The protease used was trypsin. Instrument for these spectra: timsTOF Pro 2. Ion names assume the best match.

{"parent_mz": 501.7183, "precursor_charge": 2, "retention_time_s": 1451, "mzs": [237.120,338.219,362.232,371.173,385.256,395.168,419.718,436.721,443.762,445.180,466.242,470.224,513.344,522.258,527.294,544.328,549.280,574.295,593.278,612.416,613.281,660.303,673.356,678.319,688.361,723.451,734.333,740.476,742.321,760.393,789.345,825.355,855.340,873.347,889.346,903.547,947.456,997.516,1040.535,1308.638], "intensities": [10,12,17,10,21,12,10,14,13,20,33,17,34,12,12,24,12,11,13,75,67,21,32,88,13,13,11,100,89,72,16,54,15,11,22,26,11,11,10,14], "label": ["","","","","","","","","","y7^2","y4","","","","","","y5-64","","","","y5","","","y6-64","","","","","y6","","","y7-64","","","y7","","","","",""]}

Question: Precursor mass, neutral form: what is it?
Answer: The expression (m/z − 1.00728) × 2 evaluates to 1001.422 Da.

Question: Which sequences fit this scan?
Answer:
* LM[Oxidation]EM[Oxidation]GFSR, probability 0.99

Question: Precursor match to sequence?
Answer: Computed m/z 501.7228, giving -9.0 ppm error.

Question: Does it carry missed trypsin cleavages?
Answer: None were missed.

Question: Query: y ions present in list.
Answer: y4, y5, y6 and y7.